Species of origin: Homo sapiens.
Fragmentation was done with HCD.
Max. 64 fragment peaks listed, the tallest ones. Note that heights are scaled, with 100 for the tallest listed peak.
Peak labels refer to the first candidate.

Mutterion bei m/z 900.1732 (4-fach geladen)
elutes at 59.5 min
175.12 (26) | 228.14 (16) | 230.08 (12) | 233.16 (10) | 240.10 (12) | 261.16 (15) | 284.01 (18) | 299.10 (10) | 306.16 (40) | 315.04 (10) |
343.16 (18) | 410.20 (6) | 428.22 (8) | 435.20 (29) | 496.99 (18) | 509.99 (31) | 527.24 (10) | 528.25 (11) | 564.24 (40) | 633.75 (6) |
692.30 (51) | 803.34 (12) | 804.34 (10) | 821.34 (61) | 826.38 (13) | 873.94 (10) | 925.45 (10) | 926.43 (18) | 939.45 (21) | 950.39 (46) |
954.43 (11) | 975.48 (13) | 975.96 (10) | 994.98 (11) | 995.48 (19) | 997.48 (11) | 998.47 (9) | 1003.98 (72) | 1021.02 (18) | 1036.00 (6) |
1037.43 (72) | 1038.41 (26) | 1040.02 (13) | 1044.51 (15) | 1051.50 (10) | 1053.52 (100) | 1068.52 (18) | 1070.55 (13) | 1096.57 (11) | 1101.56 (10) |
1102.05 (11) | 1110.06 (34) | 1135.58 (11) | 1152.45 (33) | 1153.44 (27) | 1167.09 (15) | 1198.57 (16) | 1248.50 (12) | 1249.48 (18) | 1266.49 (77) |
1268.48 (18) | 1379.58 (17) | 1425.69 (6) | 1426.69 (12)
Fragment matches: y1 at 175.12 | int LN at 228.14 | int ND at 230.08 | y2 at 306.16 | int LND at 343.16 | b5-H2O at 410.20 | b5 at 428.22 | y3 at 435.20 | y4 at 564.24 | y10++ at 633.75 | y5 at 692.30 | y6-H2O at 803.34 | y6 at 821.34 | b18++ at 873.94 | b10 at 926.43 | b19++ at 939.45 | y7 at 950.39 | b20-H2O++ at 994.98 | b20-NH3++ at 995.48 | b20++ at 1003.98 | y8 at 1037.43 | b21-H2O++ at 1044.51 | b21++ at 1053.52 | b22-NH3++ at 1101.56 | b22++ at 1110.06 | y9 at 1152.45 | y10-H2O at 1248.50 | y10-NH3 at 1249.48 | y10 at 1266.49 | y11 at 1379.58
Candidates, best first:
1. VGPSSPTDGQAALVELHSMEVILNDSEEQEEMR, probability 99%
Mods: none; Cleavages seen: 17 of 32; Neutral mass: 3596.664 Da